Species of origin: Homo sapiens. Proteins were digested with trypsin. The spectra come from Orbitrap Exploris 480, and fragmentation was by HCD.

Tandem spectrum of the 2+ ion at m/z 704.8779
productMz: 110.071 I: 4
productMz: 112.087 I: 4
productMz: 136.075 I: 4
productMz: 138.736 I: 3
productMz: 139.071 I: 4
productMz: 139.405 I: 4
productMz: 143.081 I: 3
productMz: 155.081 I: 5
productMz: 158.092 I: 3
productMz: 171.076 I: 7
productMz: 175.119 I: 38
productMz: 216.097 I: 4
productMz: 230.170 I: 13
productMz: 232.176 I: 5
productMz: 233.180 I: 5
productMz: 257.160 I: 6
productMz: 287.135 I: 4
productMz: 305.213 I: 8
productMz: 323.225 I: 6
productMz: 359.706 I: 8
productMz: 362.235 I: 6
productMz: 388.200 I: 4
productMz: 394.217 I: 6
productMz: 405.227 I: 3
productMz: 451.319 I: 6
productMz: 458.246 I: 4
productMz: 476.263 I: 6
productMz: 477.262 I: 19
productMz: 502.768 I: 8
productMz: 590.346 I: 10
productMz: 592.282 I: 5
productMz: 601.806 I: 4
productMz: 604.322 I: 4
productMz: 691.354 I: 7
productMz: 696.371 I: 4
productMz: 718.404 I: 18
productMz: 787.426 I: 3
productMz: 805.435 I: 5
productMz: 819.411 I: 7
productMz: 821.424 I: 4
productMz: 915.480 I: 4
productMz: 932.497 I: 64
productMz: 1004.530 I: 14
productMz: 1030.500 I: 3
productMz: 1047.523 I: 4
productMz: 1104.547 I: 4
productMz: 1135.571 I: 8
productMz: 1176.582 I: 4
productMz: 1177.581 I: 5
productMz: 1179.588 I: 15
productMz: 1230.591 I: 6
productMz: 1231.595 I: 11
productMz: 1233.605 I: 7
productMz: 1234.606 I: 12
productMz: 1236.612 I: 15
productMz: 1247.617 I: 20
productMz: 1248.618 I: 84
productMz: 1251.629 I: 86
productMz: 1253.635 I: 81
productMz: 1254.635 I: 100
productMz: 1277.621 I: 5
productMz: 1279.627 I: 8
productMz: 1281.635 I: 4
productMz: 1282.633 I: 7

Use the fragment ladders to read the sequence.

The precursor appears at m/z 704.8779 with charge 2+; its neutral mass is 1407.741 Da.

From the C-terminus, the y series, with water plus one proton (19.018) as its origin:
y1 175.119: +156.101 = R
y3 405.227: +230.108 = a gap that fits E + T, or M + V (order open)
y4 476.263: +71.036 = A
y5 604.322: +128.059 = Q
y6 691.354: +87.032 = S
y7 819.411: +128.057 = Q
y8 932.497: +113.086 = L/I
y9 1047.523: +115.026 = D
MH+ exceeds the last y ion by 361.23, corresponding to G with the terminal +304.21

Start at 1.007 (a proton) and follow the b series from the N-terminus:
b1 362.235: +361.228 = G with the terminal +304.21
b2 477.262: +115.027 = D
b3 590.346: +113.084 = L/I
b4 718.404: +128.058 = Q
b5 805.435: +87.031 = S
b7 1004.530: +199.095 = a gap that fits A + Q (order open)
b8 1135.571: +131.041 = M
From: last b ion; to: whole peptide (MH+ - H2O); difference: 255.17 = a gap that fits R + V (order open)

b 1135.571 plus y 175.119 differs from the neutral mass plus two protons by 99.07 = V

So the match is (+304.21)-GDLQSQAMVR, and its mass works out to 1407.746 Da. The steps do not tell L from I, so the letters chosen there are not shown by the ladders.

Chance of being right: 99%
Fragment matches:
y(1): 175.12
y(3): 405.23
y(4): 476.26
y(5): 604.32
y(6): 691.35
y(7): 819.41
y(8): 932.50
y(9): 1047.52
b(1): 362.24
b(2): 477.26
b(3): 590.35
b(4): 718.40
b(5): 805.44
b(7): 1004.53
b(8): 1135.57
y(1)-NH3: 158.09
y(2)-NH3: 257.16
y(3)-NH3: 388.20
y(9)-NH3: 1030.50
b(5)-H2O: 787.43
b(6)-H2O: 915.48
prec-NH3++: 696.37
SQA internal: 287.14
R-NH3 immonium: 112.09
tag ion: 305.21